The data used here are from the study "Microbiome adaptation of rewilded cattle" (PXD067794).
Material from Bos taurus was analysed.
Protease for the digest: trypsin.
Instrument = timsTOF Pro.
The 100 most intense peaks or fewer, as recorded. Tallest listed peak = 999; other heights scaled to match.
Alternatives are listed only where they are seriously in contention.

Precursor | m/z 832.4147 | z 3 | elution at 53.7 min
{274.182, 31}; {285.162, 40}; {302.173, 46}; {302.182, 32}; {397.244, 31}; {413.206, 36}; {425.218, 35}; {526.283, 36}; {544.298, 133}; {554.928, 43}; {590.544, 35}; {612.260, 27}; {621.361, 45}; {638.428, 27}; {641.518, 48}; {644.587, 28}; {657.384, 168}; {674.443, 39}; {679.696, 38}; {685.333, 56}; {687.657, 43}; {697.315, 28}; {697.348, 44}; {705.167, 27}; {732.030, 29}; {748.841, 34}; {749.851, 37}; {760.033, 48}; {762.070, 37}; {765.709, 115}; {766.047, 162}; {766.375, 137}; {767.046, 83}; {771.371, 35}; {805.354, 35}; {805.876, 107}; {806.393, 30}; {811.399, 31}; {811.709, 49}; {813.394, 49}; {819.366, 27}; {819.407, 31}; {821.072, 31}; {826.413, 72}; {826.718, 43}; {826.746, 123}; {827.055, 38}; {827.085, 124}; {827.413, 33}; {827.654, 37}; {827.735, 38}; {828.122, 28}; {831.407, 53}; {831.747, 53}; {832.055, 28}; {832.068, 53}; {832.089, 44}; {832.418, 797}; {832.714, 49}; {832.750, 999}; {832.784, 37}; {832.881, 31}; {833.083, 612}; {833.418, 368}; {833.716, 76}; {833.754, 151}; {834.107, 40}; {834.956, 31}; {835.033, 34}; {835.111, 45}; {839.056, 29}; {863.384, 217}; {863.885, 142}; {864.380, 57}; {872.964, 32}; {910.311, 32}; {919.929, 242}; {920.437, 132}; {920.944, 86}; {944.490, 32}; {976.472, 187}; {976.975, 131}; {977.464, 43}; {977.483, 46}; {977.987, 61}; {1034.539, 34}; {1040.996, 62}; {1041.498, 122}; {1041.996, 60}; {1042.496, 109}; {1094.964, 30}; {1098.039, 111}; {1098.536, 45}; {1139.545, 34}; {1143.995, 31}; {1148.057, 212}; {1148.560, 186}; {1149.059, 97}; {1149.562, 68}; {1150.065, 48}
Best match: TVTLELLDNGAGADATKDDGIYSR
Confidence: 0.90
Calculated mass: 2494.2187 Da
Error: +1.4 ppm
Bond coverage: 9 of 23
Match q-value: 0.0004
Protein's organism: Bos taurus
Order taken from the database: T1-V2, G10-I21, Y22-R24
Ions assigned:
| m/z | ion |
|---|---|
| 302.173 | b3 |
| 397.244 | b4-H2O |
| 425.218 | y3 |
| 526.283 | b5-H2O |
| 544.298 | b5 |
| 657.384 | b6 |
| 732.030 | y21+++ |
| 748.841 | y15++ |
| 765.709 | y22+++ |
| 766.047 | y22+++ isotope |
| 766.375 | y22+++ 2nd isotope |
| 805.876 | y16++ |
| 826.413 | prec-H2O+++ |
| 826.746 | prec-NH3+++ |
| 827.085 | prec-NH3+++ isotope |
| 827.413 | prec-NH3+++ 2nd isotope |
| 832.418 | prec+++ |
| 832.750 | prec+++ isotope |
| 833.083 | prec+++ 2nd isotope |
| 833.418 | prec+++ 3rd isotope |
| 863.384 | y17++ |
| 863.885 | y17++ isotope |
| 864.380 | y17++ 2nd isotope |
| 919.929 | y18++ |
| 920.437 | y18++ isotope |
| 920.944 | y18++ 2nd isotope |
| 976.472 | y19++ |
| 976.975 | y19++ isotope |
| 977.483 | y19++ 2nd isotope |
| 977.987 | y19++ 3rd isotope |
| 1040.996 | y20++ |
| 1041.498 | y20++ isotope |
| 1041.996 | y20++ 2nd isotope |
| 1042.496 | y20++ 3rd isotope |
| 1139.545 | y22-NH3++ |
| 1148.057 | y22++ |
| 1148.560 | y22++ isotope |
| 1149.059 | y22++ 2nd isotope |
| 1149.562 | y22++ 3rd isotope |